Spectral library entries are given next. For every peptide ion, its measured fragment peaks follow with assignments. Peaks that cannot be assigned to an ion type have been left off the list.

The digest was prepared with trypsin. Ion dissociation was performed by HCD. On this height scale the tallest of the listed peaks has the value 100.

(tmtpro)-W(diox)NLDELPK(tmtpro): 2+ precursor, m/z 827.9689
305.215;28.5 "cleaved tag"
451.320;19.3 "y1"
523.284;31.9 "b1"
548.373;100.0 "y2"
637.327;12.1 "b2"
661.458;12.8 "y3"
722.418;4.3 "a3"
750.412;11.1 "b3"
772.489;4.2 "y4-H2O"
790.502;9.5 "y4"
818.962;4.3 "precursor-H2O 2+"
865.438;28.2 "b4"
905.527;8.3 "y5"
966.486;9.0 "a5"
976.469;3.1 "b5-H2O"
994.481;42.9 "b5"
1018.613;4.9 "y6"
1079.569;5.7 "a6"
1089.554;4.1 "b6-H2O"
1107.566;30.3 "b6"
1132.656;8.5 "y7"
Match confidence: fairly confident, 90%

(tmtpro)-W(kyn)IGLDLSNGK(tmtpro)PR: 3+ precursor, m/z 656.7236
112.087;15.5 "immonium R-NH3"
158.093;13.8 "y1-NH3"
175.119;63.5 "y1"
255.145;29.0 "y2-NH3"
272.172;44.2 "y2"
305.215;70.5 "cleaved tag"
495.289;100.0 "b1"
538.331;73.4 "y7 2+"
580.379;13.4 "a2"
608.373;40.9 "b2"
665.395;33.5 "b3"
737.440;14.8 "y11 2+"
737.942;17.6 "y11 2+ isotope"
761.495;14.3 "y4"
778.480;13.6 "b4"
875.545;15.4 "y5"
893.506;68.1 "b5"
962.571;32.1 "y6"
1075.656;40.6 "y7"
1190.683;27.7 "y8"
1360.788;66.7 "y10"
1473.877;25.7 "y11"
1474.879;30.0 "y11 isotope"
Match confidence: fairly confident, 90%

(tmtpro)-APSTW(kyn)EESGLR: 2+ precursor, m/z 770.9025
112.087;5.2 "immonium R-NH3"
158.093;8.3 "y1-NH3"
175.119;39.5 "y1"
185.092;3.6 "internal-PS"
271.177;4.2 "y2-NH3"
305.215;28.3 "cleaved tag"
328.198;3.6 "y3-NH3"
345.225;5.6 "y3"
348.257;36.3 "a1"
376.252;100.0 "b1"
415.230;4.2 "y4-NH3"
432.257;42.3 "y4"
476.214;6.5 "internal-PSTW(kyn)"
543.287;3.4 "y5-H2O"
560.336;7.9 "b3"
561.299;25.1 "y5"
605.258;6.5 "internal-PSTW(kyn)E"
661.384;7.7 "b4"
690.343;6.4 "y6"
734.299;6.7 "internal-PSTW(kyn)EE"
761.894;9.1 "precursor-H2O 2+"
851.459;4.9 "b5"
863.390;29.1 "y7-NH3"
880.413;6.4 "y7"
980.502;6.9 "b6"
981.465;6.0 "y8"
1068.495;6.3 "y9"
1109.543;7.0 "b7"
1147.537;7.2 "y10-H2O"
1148.524;9.1 "y10-NH3"
1165.550;93.6 "y10"
1253.594;3.4 "b9"
Match confidence: fairly confident, 90%

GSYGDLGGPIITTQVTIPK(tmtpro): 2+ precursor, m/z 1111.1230
136.076;3.1 "immonium Y"
183.149;4.1 "internal-PI-CO"
211.144;2.4 "internal-PI"
228.134;2.3 "internal-QV"
268.166;1.7 "internal-GPI"
305.215;4.4 "cleaved tag"
325.187;3.5 "internal-LGGP"
336.119;3.2 "internal-YGD"
430.230;1.7 "internal-TTQV"
451.320;12.6 "y1"
462.161;2.5 "b5-H2O"
480.173;1.9 "b5"
548.373;100.0 "y2"
575.248;2.2 "b6-H2O"
632.267;2.3 "b7-H2O"
650.276;1.7 "b7"
661.458;8.6 "y3"
689.291;2.0 "b8-H2O"
707.302;1.7 "b8"
762.506;10.8 "y4"
861.572;5.2 "y5"
899.425;2.2 "b10-H2O"
989.629;2.0 "y6"
1090.678;2.3 "y7"
1191.729;3.6 "y8"
Match confidence: confident, 99%